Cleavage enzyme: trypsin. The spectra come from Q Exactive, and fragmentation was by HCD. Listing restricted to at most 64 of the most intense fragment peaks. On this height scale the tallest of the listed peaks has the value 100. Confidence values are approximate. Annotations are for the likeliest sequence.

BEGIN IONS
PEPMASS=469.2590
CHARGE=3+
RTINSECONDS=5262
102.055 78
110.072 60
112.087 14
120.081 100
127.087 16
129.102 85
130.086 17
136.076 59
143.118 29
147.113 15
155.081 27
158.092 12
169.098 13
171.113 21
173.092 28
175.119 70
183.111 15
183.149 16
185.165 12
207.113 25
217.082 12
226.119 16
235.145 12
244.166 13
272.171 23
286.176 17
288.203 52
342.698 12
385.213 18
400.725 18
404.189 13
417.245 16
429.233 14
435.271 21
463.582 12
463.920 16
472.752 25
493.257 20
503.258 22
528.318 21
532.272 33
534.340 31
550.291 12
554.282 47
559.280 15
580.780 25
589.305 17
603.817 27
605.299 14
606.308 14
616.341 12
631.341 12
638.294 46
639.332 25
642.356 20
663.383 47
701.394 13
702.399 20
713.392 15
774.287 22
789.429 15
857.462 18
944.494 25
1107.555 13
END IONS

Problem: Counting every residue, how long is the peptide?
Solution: 12 residues in total.

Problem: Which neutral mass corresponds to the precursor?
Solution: Applying (m/z − 1.00728) × 3 yields 1404.755 Da.

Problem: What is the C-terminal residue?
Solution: Residue: arginine (R).

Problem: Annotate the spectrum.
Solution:
immonium F: 120.081
immonium E: 102.055
y1: 175.119
immonium H: 110.072
immonium Y: 136.076
y2: 288.203
y5: 663.383
y9 2+: 554.282
b5-NH3: 532.272
y4: 534.340
internal AV-CO: 143.118
y10 2+: 603.817
y11 2+: 639.332
y8 2+: 472.752
y8: 944.494
internal AV: 171.113
y3: 435.271
y6 2+: 400.725
y7: 857.462
p-NH3 3+ iso1: 463.920
b2-NH3: 183.111
y7 2+: 429.233
immonium R-NH3: 112.087
y9: 1107.555
p-NH3 3+: 463.582
y1-NH3: 158.092

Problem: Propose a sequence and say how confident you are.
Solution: KAVYSGHEVFLR
Estimated probability: 99%
Lower-ranked matches: none in contention

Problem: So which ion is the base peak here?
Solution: mz=120.081; ion=immonium F; description=the immonium ion of phenylalanine

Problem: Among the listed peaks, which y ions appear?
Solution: y1, y2, y3, y4, y5, y6, y7, y8, y9, y10 and y11.